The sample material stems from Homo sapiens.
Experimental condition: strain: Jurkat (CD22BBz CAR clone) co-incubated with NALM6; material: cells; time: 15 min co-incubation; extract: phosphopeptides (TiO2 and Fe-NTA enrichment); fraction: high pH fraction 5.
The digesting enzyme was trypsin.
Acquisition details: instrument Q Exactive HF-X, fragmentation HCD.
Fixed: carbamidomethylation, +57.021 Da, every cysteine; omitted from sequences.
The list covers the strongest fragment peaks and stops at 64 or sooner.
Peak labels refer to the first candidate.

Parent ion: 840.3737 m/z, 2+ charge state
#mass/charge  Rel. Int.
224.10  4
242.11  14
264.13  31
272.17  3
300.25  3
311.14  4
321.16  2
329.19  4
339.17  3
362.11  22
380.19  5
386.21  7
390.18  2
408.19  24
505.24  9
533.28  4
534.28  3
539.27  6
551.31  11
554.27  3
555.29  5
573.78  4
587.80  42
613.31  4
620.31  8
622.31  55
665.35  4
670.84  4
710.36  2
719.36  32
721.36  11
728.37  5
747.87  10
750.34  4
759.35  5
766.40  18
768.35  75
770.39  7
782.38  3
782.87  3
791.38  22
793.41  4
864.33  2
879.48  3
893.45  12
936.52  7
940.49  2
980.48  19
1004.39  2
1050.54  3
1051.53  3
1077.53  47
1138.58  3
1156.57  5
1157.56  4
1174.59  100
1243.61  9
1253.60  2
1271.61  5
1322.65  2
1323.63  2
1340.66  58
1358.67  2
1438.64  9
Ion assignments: 272.17 is y2, 329.19 is y3, 386.21 is y4, 533.28 is y5, 620.31 is y6, 721.36 is y7, 893.45 is y9, 980.48 is y10, 1077.53 is y11, 539.27 is y11^2, 1174.59 is y12, 587.80 is y12^2, 1438.64 is y14, 768.35 is y15^2, 242.11 is b3, 339.17 is b4, 1156.57 is y12-H2O, 1157.56 is y12-NH3, 1243.61 is y13-H3PO4, 622.31 is y13-H3PO4^2, 1340.66 is y14-H3PO4, 670.84 is y14-H3PO4^2, 719.36 is y15-H3PO4^2, 759.35 is y15-H2O^2, 747.87 is y16-H3PO4^2, 224.10 is b3-H2O, 321.16 is b4-H2O, 408.19 is b5-H3PO4, 505.24 is b6-H3PO4, 791.38 is prec-H3PO4^2, 362.11 is internal PPS[Phospho]
First choice: SGPPS[Phospho]PPSTATSFGGPR
Match confidence: 99%
Modified residues: phosphorylation on S5
Formula: C69H107N20O27P
Precursor mass error: -1.4 ppm
Cleavages seen: 13 of 16
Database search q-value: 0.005
Protein: Helicase SRCAP (SRCAP, Q6ZRS2)
Species: Homo sapiens
Measured neutral mass: 1678.733 Da
Order not shown by the fragments: S1-G2, T9-A10, P16-R17